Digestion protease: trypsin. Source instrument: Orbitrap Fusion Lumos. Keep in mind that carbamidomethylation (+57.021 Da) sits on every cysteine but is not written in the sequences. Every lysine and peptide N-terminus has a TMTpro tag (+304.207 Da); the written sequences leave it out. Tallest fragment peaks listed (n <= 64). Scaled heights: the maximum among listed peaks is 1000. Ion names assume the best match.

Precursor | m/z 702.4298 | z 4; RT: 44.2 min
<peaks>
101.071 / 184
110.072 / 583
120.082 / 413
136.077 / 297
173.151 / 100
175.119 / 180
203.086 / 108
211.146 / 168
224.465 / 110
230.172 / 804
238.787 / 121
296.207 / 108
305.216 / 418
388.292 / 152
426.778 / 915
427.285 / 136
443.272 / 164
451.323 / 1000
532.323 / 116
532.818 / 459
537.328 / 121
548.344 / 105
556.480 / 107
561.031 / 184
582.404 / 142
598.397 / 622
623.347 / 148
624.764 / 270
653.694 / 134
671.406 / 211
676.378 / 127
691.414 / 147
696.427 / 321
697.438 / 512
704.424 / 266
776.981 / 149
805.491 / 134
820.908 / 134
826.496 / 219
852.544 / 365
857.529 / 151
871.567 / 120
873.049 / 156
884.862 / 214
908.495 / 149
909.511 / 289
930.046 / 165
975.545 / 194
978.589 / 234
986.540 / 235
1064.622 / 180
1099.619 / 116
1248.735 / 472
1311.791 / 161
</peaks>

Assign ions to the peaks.
  451.323 y1 +K
  598.397 y2 +F
  826.496 y4 +EV
  986.540 y5 +C
  1099.619 y6 +L
  1311.791 y8 +LV
  852.544 b2 +KD
  426.778 b2^2
  532.323 b4^2 +PN
  120.082 immonium F
  305.216 whole tag

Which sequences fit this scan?
KDPNKLVLCEVFK
ID confidence: fairly high, 90%

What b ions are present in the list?
b2 and b4.

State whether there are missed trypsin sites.
2 in total, after K1 and K5.